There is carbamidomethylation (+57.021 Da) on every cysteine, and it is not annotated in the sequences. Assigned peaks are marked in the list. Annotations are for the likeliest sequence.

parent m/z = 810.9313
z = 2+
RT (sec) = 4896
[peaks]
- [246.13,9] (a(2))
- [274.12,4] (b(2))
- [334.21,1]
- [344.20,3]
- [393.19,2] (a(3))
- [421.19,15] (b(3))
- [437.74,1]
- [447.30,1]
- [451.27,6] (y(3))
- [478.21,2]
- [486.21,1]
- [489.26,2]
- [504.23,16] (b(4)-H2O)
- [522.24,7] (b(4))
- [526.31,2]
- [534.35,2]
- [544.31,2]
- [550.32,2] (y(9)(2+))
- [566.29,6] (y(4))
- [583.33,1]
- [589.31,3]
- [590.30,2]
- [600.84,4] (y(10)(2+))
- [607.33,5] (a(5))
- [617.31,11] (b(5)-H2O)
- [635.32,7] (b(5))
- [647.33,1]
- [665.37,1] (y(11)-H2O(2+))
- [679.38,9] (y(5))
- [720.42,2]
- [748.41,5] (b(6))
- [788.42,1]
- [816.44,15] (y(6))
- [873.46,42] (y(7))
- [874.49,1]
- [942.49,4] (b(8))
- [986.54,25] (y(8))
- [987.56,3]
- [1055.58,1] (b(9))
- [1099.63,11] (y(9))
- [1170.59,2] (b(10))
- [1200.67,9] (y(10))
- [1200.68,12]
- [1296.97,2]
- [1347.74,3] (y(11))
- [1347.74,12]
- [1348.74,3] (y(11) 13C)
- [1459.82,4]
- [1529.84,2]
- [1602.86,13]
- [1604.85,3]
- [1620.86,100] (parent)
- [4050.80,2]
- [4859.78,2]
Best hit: CLFTLLGHLDYIR (0.99)
Molecular formula: C75H117N19O19S
Calculated monoisotopic mass: 1619.8494 Da
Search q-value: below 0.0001
Observed mass: 1619.848 Da
Order not shown by the fragments: C1-L2, Y11-R13

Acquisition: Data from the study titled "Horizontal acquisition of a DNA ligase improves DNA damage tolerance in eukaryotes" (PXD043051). Species of origin: Adineta vaga. Sample details: material: whole animal soluble protein extract. The proteins were cleaved with trypsin. Spectra from timsTOF Pro.